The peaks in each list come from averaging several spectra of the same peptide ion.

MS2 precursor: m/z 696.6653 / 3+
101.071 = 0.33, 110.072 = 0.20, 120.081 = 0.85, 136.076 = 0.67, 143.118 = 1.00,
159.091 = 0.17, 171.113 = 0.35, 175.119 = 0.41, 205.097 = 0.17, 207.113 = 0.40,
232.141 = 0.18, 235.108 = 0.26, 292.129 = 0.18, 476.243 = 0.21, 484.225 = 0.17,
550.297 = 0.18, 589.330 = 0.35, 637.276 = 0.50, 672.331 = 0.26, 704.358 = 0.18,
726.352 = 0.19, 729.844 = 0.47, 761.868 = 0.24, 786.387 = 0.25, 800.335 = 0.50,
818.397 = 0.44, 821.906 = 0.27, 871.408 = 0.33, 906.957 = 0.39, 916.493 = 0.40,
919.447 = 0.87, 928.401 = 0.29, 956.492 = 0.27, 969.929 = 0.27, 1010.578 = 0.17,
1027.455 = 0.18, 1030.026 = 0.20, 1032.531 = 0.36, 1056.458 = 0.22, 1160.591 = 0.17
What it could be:
1. MRGE[Oxidation]FYQQLTNDLETAR [99%]
Mods: oxidation on E4; Explained intensity: 50%; Bond coverage: 10 of 16; Species: Escherichia coli; Stretches of unproven order: M1-F5, E14-A16
Peaks accounted for: 101.071 [immonium Q], 120.081 [immonium F], 136.076 [immonium Y], 175.119 [y1], 292.129 [int. YQ], 476.243 [y4], 589.330 [y5], 637.276 [b5], 704.358 [y6], 726.352 [y12++], 800.335 [b6], 818.397 [y7], 919.447 [y8], 928.401 [b7], 1032.531 [y9], 1056.458 [b8], 1160.591 [y10]

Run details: This sample is of Escherichia coli origin. Fragmentation = HCD.